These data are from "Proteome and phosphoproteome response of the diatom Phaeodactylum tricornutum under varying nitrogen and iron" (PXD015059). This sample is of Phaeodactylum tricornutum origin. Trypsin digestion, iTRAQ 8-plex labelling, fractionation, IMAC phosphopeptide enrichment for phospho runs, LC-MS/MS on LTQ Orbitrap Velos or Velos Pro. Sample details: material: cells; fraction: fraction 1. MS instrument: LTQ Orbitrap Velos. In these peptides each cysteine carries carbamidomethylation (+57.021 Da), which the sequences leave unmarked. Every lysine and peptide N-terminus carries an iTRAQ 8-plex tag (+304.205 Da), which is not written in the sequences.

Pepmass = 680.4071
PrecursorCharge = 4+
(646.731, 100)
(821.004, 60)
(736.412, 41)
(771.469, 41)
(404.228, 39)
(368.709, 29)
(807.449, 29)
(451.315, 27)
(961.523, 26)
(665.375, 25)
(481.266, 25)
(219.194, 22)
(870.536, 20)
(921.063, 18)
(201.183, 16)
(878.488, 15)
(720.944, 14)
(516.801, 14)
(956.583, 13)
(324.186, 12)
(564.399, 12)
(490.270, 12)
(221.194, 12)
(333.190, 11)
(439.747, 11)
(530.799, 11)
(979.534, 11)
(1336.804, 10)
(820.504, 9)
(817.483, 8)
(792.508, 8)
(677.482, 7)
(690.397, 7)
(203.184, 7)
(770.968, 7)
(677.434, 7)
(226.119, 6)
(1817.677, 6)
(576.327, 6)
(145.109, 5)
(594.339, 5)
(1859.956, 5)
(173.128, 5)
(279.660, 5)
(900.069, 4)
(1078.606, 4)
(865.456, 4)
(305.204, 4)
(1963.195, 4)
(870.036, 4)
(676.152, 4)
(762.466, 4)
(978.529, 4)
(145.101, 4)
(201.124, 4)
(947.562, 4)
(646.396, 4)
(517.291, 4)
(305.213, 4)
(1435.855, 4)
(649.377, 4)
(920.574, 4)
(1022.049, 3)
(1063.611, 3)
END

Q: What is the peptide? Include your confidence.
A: STTAAAATVVTSKEDLLK - 99%

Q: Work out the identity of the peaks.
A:
451.315,y(1)
564.399,y(2)
677.482,y(3)
792.508,y(4)
677.434,y(6)²⁺
720.944,y(7)²⁺
771.469,y(8)²⁺
821.004,y(9)²⁺
870.536,y(10)²⁺
921.063,y(11)²⁺
956.583,y(12)²⁺
594.339,b(3)
665.375,b(4)
736.412,b(5)
807.449,b(6)
878.488,b(7)
979.534,b(8)
1078.606,b(9)
762.466,y(8)-H2O²⁺
947.562,y(12)-H2O²⁺
576.327,b(3)-H2O
961.523,b(8)-H2O
676.152,p-NH3⁴⁺
173.128,int. TV-CO
201.124,int. TV
649.377,int. SKE
305.213,intact tag

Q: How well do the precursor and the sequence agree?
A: The expected m/z is 680.4058, making the error +1.8 ppm.

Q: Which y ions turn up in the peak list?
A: y1, y2, y3, y4, y6, y7, y8, y9, y10, y11 and y12.